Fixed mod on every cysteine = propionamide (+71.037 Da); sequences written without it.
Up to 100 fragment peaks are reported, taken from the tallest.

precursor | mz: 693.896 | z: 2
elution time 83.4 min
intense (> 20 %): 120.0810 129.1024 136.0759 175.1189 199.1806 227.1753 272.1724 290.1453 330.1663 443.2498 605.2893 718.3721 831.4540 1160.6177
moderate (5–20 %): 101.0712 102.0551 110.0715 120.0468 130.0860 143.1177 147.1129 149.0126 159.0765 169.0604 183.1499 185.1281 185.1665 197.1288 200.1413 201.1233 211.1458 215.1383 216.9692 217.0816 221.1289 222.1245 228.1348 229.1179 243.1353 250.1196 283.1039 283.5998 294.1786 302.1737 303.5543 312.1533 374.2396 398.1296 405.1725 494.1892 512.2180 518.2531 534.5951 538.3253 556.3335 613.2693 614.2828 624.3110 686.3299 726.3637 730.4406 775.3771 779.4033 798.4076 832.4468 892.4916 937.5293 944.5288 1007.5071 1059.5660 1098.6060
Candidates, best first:
1. LITDILLSLDDR	secure, 99%
Modified residues: none
Bond coverage: 10 of 11
Protein match: Methanethiol oxidase (SELENBP1, Q2KJ32)
Protein positions: 309-320
Protein's organism: Bos taurus
Precursor neutral mass: 1385.777 Da
Peptide ends: one end was not made by the enzyme
What each peak is: 175.1189: y_1, 197.1288: internal IT-H2O, 199.1806: a_2, 201.1233: internal LS, 215.1383: internal IT, 217.0816: internal TD, 227.1753: b_2, 229.1179: internal DI, 290.1453: y_2, 312.1533: internal ITD-H2O, 330.1663: internal ITD, 405.1725: y_3, 443.2498: b_4, 518.2531: y_4, 538.3253: b_5-H2O, 556.3335: b_5, 605.2893: y_5, 718.3721: y_6, 831.4540: y_7, 1059.5660: y_9, 1160.6177: y_10

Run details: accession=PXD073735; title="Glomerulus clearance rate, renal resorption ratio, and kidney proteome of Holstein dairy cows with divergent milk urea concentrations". The sample was taken from Bos taurus. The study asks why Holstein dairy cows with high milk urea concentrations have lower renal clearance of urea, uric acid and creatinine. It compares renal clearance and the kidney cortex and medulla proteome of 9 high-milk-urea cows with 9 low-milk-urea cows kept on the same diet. Sample details: strain: German Holstein; material: kidney cortex and medulla; medium: total mixed ration, 15% crude protein. For digestion, trypsin was used. Instrument used: Q Exactive HF.